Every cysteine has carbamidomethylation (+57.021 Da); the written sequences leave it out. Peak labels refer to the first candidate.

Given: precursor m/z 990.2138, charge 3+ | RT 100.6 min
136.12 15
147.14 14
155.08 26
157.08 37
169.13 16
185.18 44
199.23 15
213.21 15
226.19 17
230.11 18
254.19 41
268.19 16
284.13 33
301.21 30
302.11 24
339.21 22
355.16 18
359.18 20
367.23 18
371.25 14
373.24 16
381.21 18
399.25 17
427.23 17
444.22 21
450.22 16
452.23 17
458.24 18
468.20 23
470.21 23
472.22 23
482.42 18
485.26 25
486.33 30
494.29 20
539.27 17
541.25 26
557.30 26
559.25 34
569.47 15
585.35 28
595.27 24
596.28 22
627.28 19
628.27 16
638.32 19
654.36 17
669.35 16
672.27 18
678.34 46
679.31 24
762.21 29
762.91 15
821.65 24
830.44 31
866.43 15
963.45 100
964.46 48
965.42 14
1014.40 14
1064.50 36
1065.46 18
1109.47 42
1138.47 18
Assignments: 147.14 is y1, 494.29 is y4, 595.27 is y5, 866.43 is y8, 963.45 is y9, 482.42 is y9++, 1064.50 is y10, 830.44 is y16++, 472.22 is b5, 585.35 is b6, 672.27 is b7, 169.13 is b2-H2O, 654.36 is b7-H2O, 444.22 is a5, 557.30 is a6, 964.46 is y9 isotope, 1065.46 is y10 isotope
Best candidate: VSDLGLSPTLSAPAPGVLTQTPGTITSFLK [90%]
Formula: C134H222N32O43; Calculated mass: 2967.6169 Da; Explained intensity: 31%; Backbone bonds with an ion: 10 of 29; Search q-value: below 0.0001; Measured neutral mass: 2967.620 Da; Order not fixed by the main ion series: V1-G5, P8-A14, P15-Q20, G23-I25, S27-L29

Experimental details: Taxonomy: Salmonella phage SPN3US. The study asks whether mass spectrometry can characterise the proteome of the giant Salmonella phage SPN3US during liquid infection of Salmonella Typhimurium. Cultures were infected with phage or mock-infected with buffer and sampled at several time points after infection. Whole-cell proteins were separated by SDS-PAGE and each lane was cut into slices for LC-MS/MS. Sample conditions: material: cells; medium: M9CA medium with glucose. Digest: trypsin. The mass spectrometer used for acquisition was Orbitrap Fusion Lumos. Fragment m/z values are accurate only to about 0.5.